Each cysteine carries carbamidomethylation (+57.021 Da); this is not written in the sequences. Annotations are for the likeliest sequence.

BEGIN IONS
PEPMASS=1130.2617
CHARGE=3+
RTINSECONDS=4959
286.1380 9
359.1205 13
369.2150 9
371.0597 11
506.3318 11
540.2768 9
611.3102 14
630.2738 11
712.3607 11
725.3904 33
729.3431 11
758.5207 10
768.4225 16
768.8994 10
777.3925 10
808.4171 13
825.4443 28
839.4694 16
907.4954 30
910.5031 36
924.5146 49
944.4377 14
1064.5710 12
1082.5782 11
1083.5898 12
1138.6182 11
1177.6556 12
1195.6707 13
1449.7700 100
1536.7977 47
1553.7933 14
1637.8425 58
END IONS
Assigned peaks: y4 at 506.33 | y6 +FD at 768.42 | y7 +A at 839.47 | y8 +A at 910.50 | y13 at 1449.77 | y13^2 at 725.39 | y14 +S at 1536.80 | y14^2 at 768.90 | y15 +T at 1637.84 | b3 +TPS at 286.14 | b7 at 712.36 | b8 +L at 825.44 | b9 +V at 924.51 | b11 +GT at 1082.58 | b12 +L at 1195.67 | b16 at 1553.79 | b8-NH3 at 808.42 | b9-NH3 at 907.50 | b11-H2O at 1064.57 | b12-H2O at 1177.66 | int. GDGE at 359.12 | int. PSLA at 369.22 | int. PSQNL at 540.28 | int. PSLANQ at 611.31 | b11 13C at 1083.59
Peptide candidates:
1. TPSLANQLVGTLGDGEVVTSPSQNLAAFDLFVK	90%
Mods: none
Formula: C151H242N38O50
Matched intensity: 88%
Backbone bonds with an ion: 14 of 32
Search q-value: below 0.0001
Protein: Peptidase, M16 family (CCNA_02721, A0A0H3CCX1)
Protein positions: 444-476
Measured neutral mass: 3387.763 Da
Order not shown by the fragments: T1-S3, L4-Q7, G10-T11, G13-E16, P21-L25, F28-D29, L30-K33

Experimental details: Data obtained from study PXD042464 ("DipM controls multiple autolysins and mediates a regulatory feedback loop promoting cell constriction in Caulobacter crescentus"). Sample source (organism): Caulobacter vibrioides. Sample conditions: strain: NA1000 derivative; material: cells; extract: anti-FLAG co-immunoprecipitation after formaldehyde crosslinking. The sample was digested using trypsin. Fragmentation: HCD; instrument: Q Exactive Plus.